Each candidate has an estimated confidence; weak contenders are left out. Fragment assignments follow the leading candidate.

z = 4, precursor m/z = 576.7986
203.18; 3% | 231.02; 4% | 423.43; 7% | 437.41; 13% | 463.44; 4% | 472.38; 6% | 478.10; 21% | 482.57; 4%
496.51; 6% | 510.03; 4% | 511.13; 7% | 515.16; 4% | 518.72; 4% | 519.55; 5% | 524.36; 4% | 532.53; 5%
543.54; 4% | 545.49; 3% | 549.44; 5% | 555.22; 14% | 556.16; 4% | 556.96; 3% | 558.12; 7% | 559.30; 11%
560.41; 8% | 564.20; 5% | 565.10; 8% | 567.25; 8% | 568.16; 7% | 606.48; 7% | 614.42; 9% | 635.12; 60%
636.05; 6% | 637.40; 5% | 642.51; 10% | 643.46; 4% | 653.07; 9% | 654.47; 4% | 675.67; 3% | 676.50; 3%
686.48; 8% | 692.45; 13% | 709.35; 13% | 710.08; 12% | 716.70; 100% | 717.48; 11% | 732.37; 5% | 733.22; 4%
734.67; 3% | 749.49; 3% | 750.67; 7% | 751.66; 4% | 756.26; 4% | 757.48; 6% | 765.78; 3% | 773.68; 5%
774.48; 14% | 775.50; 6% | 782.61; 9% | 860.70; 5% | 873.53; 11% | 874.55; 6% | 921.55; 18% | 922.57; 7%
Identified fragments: 472.38 [y4] | 642.51 [y6] | 635.12 [y12²⁺] | 716.70 [y13²⁺] | 478.10 [y13³⁺] | 692.45 [y20³⁺] | 774.48 [b8] | 873.53 [b9] | 437.41 [b9²⁺] | 782.61 [b15²⁺] | 860.70 [b17²⁺] | 709.35 [b14-H2O²⁺] | 203.18 [a2] | 643.46 [y6 13C] | 775.50 [b8 13C] | 874.55 [b9 13C]
Plausible peptides:
* TELGSDGNVYGVKDQVGIPLDK: 99%
Modified residues: none
Chemical formula: C100H162N26O36
Monoisotopic mass: 2303.1645 Da
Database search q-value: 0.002
Precursor neutral mass: 2303.165 Da

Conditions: The sample: run type: fraction series; organism: Methanosaeta and Candidatus Velamenicoccus archaeovorus (enrichment culture); material: cells; medium: methanogenic medium with limonene as carbon source; fraction: gel slice 10. The sample was digested using trypsin. Precursors were fragmented using CID; instrument: LTQ Orbitrap Velos. The fragment scans are low resolution (about ±0.5 m/z).